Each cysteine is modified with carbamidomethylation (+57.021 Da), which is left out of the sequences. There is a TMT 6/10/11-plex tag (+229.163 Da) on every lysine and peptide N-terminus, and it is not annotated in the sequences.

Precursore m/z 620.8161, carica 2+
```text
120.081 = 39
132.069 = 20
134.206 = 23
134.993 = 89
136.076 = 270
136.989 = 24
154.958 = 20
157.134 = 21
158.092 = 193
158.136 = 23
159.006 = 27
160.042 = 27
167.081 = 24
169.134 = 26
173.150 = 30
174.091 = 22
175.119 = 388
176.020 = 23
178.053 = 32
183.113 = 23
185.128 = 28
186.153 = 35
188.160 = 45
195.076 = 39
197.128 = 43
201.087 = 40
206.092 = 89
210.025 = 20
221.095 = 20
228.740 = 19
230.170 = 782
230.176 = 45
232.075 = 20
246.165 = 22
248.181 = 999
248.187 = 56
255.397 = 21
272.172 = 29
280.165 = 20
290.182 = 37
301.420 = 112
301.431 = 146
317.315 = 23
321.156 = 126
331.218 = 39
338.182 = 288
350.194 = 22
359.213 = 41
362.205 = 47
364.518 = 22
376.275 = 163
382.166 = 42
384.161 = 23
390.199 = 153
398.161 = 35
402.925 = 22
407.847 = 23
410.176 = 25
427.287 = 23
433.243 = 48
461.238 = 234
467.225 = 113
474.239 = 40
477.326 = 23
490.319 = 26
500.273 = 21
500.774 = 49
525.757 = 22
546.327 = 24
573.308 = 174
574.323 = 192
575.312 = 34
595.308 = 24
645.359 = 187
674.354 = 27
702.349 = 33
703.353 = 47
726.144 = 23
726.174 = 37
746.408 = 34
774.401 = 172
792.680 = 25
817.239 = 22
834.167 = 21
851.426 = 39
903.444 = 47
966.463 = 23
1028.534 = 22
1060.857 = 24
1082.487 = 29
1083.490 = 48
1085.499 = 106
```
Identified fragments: 175.119: y1, 338.182: y2, 467.225: y3, 851.426: y7, 390.199: b1, 461.238: b2, 574.323: b3, 645.359: b4, 774.401: b5, 903.444: b6, 158.092: y1-NH3, 321.156: y2-NH3, 362.205: a1, 433.243: a2, 546.327: a3, 746.408: a5, 136.076: imm. Y, 230.170: intact tag
Top hit: CALAEEYR (prob. 99%)
Elemental formula: C50[13C]4H86N13[15N]O17S; Monoisotopic mass: 1239.6121 Da; Precursor mass error: +4.5 ppm; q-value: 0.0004

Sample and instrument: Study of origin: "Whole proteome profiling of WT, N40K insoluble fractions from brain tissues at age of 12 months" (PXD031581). The sample was obtained from Mus musculus. Recorded for this sample: run type: fraction series; material: hippocampus; time: 12 months of age; extract: RIPA-insoluble fraction (8 M urea, 2% SDS); tmt mix: wild type and N40K transgenic; fraction: 29. Protease for the digest: trypsin. The spectra come from Q Exactive HF, and fragmentation was by HCD.